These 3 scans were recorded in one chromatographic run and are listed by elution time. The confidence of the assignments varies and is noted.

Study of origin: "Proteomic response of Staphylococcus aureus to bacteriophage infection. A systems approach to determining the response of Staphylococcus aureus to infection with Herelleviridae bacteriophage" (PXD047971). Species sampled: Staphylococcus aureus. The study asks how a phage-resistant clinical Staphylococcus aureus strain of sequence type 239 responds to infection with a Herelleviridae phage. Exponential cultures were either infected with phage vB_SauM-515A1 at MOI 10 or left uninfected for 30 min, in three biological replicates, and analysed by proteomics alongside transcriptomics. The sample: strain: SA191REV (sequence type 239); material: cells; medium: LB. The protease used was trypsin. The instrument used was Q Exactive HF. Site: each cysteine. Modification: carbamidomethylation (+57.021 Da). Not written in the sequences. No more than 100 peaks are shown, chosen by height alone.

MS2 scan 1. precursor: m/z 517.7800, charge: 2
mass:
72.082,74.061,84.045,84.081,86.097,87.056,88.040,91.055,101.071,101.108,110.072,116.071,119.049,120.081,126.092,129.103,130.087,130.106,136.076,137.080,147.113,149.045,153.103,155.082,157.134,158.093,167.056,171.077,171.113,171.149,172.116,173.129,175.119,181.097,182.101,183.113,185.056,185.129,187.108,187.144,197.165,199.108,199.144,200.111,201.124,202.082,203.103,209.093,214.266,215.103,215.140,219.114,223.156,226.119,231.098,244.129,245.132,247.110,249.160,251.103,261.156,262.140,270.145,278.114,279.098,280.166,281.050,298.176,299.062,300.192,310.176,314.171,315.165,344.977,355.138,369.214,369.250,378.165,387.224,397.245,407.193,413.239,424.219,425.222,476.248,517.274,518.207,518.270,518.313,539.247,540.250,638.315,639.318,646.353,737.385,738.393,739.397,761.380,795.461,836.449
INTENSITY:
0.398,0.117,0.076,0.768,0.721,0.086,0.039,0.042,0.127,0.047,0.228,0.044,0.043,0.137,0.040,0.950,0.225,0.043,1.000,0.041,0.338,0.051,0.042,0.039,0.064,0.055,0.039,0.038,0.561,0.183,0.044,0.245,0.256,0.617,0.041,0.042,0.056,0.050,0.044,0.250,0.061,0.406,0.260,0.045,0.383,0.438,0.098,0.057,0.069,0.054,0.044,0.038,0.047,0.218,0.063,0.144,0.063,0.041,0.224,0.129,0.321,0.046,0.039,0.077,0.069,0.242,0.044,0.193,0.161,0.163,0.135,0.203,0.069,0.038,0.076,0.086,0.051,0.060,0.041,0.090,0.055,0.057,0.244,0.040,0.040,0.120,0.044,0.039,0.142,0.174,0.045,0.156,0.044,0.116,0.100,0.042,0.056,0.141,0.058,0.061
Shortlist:
1. PTVVVDYNK [99%]
Matched peaks: 72.082 [imm(V)], 74.061 [imm(T)], 84.081 [imm(K-17)], 87.056 [imm(N)], 88.040 [imm(D)], 101.108 [imm(K)], 129.103 [y1-18], 130.087 [y1-17], 130.106 [y1-18 iso1], 136.076 [imm(Y)], 137.080 [imm(Y) iso1], 147.113 [y1], 171.113 [a2], 172.116 [a2 iso1], 181.097 [b2-18], 182.101 [b2-18 iso1], 199.108 [b2], 200.111 [b2 iso1], 244.129 [y2-17], 261.156 [y2], 280.166 [b3-18], 298.176 [b3], 300.192 [int. TVV], 314.171 [int. VVD], 369.250 [a4], 378.165 [int. VDY], 397.245 [b4], 407.193 [y3-17], 413.239 [int. VVVD], 424.219 [y3], 425.222 [y3 iso1], 539.247 [y4], 540.250 [y4 iso1], 638.315 [y5], 639.318 [y5 iso1], 737.385 [y6], 738.393 [y6 iso1], 836.449 [y7]

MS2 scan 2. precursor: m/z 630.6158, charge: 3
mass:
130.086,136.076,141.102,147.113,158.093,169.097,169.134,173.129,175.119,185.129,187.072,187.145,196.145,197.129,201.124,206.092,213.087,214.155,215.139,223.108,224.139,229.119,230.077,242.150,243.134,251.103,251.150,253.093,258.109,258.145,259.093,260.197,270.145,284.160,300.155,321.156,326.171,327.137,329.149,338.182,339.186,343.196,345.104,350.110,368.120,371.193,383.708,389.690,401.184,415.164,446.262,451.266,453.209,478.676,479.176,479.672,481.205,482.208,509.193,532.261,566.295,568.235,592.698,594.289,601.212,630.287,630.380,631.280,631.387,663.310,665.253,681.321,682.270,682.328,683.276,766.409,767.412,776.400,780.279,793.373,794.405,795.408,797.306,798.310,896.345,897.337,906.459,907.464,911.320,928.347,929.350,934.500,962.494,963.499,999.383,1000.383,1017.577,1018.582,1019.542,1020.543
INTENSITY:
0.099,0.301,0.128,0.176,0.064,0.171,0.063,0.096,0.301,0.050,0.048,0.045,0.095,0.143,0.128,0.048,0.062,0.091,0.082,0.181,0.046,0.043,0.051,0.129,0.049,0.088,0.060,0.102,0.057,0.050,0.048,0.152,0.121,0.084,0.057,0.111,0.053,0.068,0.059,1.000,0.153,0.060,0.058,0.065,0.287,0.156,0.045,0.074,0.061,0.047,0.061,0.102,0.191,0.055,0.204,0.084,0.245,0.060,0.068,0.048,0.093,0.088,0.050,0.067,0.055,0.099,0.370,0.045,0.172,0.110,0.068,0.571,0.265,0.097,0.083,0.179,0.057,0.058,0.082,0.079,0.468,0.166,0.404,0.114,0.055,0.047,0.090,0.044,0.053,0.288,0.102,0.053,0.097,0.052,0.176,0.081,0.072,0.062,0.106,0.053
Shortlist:
1. SLIHDDLPAMDNDDYR [99%]
Matched peaks: 136.076 [imm(Y)], 141.102 [int. PA-28], 158.093 [y1-17], 169.097 [int. PA], 173.129 [a2], 175.119 [y1], 201.124 [b2], 229.119 [int. DL], 230.077 [int. DN], 251.150 [int. IH], 253.093 [int. HD], 321.156 [y2-17], 326.171 [int. DLP], 338.182 [y2], 339.186 [y2 iso1], 345.104 [int. DND], 368.120 [int. HDD], 415.164 [int. PAMD], 451.266 [b4], 453.209 [y3], 481.205 [int. IHDD], 482.208 [int. IHDD iso1], 566.295 [b5], 568.235 [y4], 663.310 [b6-18], 665.253 [y5-17], 681.321 [b6], 682.328 [b6 iso1], 766.409 [a7], 767.412 [a7 iso1], 776.400 [b7-18], 780.279 [y6-17], 794.405 [b7], 795.408 [b7 iso1], 797.306 [y6], 798.310 [y6 iso1], 911.320 [y7-17], 928.347 [y7], 929.350 [y7 iso1], 934.500 [a9], 962.494 [b9], 963.499 [b9 iso1], 999.383 [y8], 1000.383 [y8 iso1]

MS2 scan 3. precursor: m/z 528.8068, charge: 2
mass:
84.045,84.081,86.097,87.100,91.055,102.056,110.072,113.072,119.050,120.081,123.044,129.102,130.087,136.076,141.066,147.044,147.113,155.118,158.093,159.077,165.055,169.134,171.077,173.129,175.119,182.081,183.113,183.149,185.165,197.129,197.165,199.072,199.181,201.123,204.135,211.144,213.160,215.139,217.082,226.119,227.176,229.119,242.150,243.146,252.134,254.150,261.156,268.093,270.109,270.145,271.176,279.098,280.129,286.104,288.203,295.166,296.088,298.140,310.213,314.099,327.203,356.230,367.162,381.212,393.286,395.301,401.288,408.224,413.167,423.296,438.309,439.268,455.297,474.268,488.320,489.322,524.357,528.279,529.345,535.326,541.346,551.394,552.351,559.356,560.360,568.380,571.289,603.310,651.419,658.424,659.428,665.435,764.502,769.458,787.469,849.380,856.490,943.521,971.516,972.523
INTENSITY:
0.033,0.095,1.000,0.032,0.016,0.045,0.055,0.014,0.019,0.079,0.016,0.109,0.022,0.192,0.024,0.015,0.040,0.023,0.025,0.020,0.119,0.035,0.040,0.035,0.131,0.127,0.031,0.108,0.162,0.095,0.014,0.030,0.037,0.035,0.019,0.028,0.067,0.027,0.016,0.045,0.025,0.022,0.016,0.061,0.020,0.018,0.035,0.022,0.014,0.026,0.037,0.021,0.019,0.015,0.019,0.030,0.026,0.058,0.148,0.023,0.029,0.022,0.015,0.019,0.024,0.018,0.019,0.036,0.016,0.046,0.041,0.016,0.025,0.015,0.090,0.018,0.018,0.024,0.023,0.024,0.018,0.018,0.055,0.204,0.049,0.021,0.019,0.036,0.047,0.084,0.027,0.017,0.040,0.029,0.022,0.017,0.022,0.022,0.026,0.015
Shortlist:
1. LSS(-h2o)EVASILR [80%]
2. LS(-h2o)SEVASILR [5%]
Same sequence; the site is what is uncertain.
Matched peaks under the best match: 84.045 [imm(E-18)], 86.097 [imm(L/I)], 87.100 [imm(L/I) iso1], 102.056 [imm(E)], 158.093 [y1-17], 173.129 [a2], 175.119 [y1], 183.113 [b2-18], 201.123 [b2], 242.150 [a3], 252.134 [b3-18], 268.093 [int. SS(-h2o)E-18], 270.145 [b3], 271.176 [y2-17], 280.129 [int. S(-h2o)EV-18], 286.104 [int. SS(-h2o)E], 288.203 [y2], 298.140 [int. S(-h2o)EV], 401.288 [y3], 488.320 [y4], 489.322 [y4 iso1], 541.346 [y5-18], 559.356 [y5], 560.360 [y5 iso1], 658.424 [y6], 659.428 [y6 iso1], 769.458 [y7-18], 787.469 [y7], 856.490 [y8], 943.521 [y9]